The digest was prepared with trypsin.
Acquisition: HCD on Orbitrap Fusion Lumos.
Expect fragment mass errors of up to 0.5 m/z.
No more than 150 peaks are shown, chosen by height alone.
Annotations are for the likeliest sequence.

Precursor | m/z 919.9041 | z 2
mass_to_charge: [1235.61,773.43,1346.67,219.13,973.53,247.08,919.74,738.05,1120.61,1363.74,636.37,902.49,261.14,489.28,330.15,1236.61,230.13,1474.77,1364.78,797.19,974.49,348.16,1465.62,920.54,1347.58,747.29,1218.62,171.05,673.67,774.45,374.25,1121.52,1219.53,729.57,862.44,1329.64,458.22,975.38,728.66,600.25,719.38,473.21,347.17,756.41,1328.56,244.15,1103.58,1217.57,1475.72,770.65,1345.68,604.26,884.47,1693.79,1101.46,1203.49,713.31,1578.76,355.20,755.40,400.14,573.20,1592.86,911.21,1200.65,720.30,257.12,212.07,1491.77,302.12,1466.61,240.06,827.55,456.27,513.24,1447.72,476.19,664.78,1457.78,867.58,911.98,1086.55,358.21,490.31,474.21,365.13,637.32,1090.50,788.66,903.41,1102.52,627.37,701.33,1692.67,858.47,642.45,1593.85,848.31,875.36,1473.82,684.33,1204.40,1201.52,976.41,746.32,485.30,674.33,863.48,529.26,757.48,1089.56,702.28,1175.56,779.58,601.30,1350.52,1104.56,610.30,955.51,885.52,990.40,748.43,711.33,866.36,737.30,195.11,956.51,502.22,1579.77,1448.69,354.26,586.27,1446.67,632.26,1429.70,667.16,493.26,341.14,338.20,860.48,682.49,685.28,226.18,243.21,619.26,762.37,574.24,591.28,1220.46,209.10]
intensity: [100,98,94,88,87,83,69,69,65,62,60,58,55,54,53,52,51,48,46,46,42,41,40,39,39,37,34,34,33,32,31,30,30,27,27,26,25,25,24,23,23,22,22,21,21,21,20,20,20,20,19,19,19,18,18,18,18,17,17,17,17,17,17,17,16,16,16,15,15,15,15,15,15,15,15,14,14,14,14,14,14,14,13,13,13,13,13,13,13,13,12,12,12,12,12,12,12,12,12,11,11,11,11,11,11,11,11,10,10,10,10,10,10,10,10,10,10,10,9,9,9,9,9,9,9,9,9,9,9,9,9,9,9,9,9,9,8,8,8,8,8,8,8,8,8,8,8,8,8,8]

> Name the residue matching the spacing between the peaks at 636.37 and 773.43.
The gap is 137.06, which matches histidine (H), residue mass 137.06.

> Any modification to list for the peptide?
None to report.

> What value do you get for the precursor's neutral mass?
1837.794 Da, from (m/z − 1.00728) × 2.

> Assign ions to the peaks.
261.14 y2 | 374.25 y3 | 489.28 y4 | 636.37 y5 | 773.43 y6 | 902.49 y7 | 973.53 y8 | 1120.61 y9 | 1235.61 y10 | 1363.74 y11 | 682.49 y11 2+ | 1491.77 y12 | 1592.86 y13 | 797.19 y13 2+ | 862.44 y14 2+ | 247.08 b2 | 348.16 b3 | 476.19 b4 | 604.26 b5 | 719.38 b6 | 866.36 b7 | 1203.49 b10 | 1350.52 b11 | 1465.62 b12 | 1578.76 b13 | 1692.67 b14 | 243.21 y2-H2O | 244.15 y2-NH3 | 619.26 y5-NH3 | 755.40 y6-H2O | 756.41 y6-NH3 | 884.47 y7-H2O | 955.51 y8-H2O | 1103.58 y9-NH3 | 1217.57 y10-H2O | 1345.68 y11-H2O | 330.15 b3-H2O | 458.22 b4-H2O | 586.27 b5-H2O | 701.33 b6-H2O | 219.13 a2 | 911.21 p-H2O 2+ | 490.31 y4 13C | 637.32 y5 13C | 757.48 y6-NH3 13C | 774.45 y6 13C | 885.52 y7-H2O 13C | 903.41 y7 13C | 974.49 y8 13C | 1104.56 y9-NH3 13C | 1121.52 y9 13C | 1204.40 b10 13C | 1236.61 y10 13C | 1364.78 y11 13C | 1466.61 b12 13C | 1579.77 b13 13C | 1593.85 y13 13C

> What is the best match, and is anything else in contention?
DMTQQDFAEHFDLNK [very strong, 99%]

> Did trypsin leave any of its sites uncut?
No missed sites.

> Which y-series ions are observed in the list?
y2, y3, y4, y5, y6, y7, y8, y9, y10, y11, y12, y13 and y14.

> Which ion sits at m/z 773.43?
Peak at m/z 773.43, assigned y6: the last 6 residues (HFDLNK), charge 1+.

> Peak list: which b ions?
b2, b3, b4, b5, b6, b7, b10, b11, b12, b13 and b14.